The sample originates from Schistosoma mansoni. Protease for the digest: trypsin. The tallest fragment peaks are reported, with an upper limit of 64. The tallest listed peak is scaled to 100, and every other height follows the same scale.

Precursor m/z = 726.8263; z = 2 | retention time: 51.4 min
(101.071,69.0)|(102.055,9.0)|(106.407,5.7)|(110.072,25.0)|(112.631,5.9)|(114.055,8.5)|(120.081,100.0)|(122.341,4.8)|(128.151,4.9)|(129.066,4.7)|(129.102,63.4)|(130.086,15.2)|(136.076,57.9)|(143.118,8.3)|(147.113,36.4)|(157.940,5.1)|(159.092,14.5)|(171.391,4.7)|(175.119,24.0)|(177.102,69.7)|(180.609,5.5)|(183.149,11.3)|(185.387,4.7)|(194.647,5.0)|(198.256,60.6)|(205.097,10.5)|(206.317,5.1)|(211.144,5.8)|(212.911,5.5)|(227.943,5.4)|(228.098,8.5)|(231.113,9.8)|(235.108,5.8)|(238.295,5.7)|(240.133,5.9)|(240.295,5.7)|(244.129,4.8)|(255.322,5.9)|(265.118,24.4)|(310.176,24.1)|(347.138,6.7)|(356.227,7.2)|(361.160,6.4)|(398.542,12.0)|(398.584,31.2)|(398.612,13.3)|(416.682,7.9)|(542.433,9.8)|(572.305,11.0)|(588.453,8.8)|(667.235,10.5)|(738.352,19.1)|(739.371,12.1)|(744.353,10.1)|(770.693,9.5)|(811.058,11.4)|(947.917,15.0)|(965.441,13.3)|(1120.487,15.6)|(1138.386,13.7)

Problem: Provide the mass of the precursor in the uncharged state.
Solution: Applying (m/z − 1.00728) × 2 yields 1451.638 Da.

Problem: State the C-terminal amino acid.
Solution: Lysine, written K.

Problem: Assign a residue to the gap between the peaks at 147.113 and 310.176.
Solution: The residue matching the gap of 163.063 is tyrosine (Y), residue mass 163.063.

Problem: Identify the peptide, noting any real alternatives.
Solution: GFQFNDGDYVYK
ID confidence: near certain

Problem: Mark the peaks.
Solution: {"immonium Q": 101.07, "immonium F": 120.08, "y1-H2O": 129.10, "y1-NH3": 130.09, "immonium Y": 136.08, "y1": 147.11, "a2": 177.10, "b2": 205.10, "y2": 310.18, "y4": 572.31, "y6": 744.35, "y9": 1120.49}

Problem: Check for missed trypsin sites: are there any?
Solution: Zero missed sites.